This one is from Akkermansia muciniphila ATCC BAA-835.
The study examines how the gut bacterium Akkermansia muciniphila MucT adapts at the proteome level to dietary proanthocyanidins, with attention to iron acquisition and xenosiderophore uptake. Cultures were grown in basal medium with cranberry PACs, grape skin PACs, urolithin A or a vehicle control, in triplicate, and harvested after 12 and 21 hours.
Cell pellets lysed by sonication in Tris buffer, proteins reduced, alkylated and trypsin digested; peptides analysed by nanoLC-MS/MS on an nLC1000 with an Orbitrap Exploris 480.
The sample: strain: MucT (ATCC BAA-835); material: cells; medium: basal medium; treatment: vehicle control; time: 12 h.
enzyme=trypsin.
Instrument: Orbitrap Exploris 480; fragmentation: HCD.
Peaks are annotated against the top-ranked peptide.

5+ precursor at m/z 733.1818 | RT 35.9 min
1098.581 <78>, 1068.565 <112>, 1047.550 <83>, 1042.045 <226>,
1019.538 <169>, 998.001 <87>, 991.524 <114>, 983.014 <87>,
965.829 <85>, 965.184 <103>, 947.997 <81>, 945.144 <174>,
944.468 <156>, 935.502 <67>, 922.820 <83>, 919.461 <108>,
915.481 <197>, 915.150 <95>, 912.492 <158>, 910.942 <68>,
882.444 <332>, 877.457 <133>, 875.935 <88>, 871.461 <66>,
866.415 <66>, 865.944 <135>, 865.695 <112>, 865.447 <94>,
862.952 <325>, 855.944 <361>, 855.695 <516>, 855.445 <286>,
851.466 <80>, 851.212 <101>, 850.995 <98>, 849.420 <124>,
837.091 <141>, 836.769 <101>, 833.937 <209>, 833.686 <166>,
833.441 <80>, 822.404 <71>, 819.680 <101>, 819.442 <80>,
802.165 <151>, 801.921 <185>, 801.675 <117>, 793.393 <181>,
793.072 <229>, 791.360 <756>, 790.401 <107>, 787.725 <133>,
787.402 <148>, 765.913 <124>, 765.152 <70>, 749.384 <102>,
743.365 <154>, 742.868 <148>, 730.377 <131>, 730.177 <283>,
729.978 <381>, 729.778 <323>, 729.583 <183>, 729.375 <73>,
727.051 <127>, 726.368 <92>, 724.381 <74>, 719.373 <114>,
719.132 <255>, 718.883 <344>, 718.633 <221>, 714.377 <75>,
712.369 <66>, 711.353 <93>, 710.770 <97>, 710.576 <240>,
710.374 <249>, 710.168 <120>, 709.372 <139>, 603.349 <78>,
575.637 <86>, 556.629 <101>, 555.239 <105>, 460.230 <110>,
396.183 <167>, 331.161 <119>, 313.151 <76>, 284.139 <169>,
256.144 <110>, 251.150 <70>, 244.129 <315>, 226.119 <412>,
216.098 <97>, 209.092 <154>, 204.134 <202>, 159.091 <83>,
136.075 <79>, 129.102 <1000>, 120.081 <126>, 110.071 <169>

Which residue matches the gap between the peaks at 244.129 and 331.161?
Spacing 87.032 -> serine (S), residue mass 87.032.

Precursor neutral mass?
3660.873 Da, obtained as 5 × (m/z − 1.00728).

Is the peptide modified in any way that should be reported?
No, none to report.

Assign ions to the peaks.
204.134 -> y2 +GK; 791.360 -> y7; 396.183 -> y7^2; 919.461 -> y8 +K; 460.230 -> y8^2; 1047.550 -> y9 +K; 709.372 -> y12^2 +LEQ; 765.913 -> y13^2 +L; 556.629 -> y14^3 +H; 862.952 -> y15^2 +G; 575.637 -> y15^3; 912.492 -> y16^2 +V; 947.997 -> y17^2 +A; 991.524 -> y18^2 +S; 1042.045 -> y19^2 +T; 1098.581 -> y20^2 +I; 965.184 -> y26^3; 1019.538 -> y27^3 +Y; 1068.565 -> y28^3 +F; 244.129 -> b2 +DK; 331.161 -> b3 +S; 790.401 -> b14^2; 998.001 -> b19^2; 711.353 -> b20^3 +H; 915.150 -> b25^3; 129.102 -> y1-H2O; 983.014 -> y18-NH3^2; 226.119 -> b2-H2O; 313.151 -> b3-H2O; 875.935 -> b16-NH3^2; 910.942 -> b17-H2O^2; 729.583 -> prec-H2O^5; 729.778 -> prec-NH3^5; 216.098 -> internal-SGA; 110.071 -> imm. H; 120.081 -> imm. F; 136.075 -> imm. Y; 729.978 -> prec-NH3^5 isotope; 730.177 -> prec-NH3^5 2nd isotope; 730.377 -> prec-NH3^5 3rd isotope; 915.481 -> b25^3 isotope

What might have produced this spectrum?
DKSGAFYQNDRAIITSAVGHLLEQKKPMTEEGK 0.99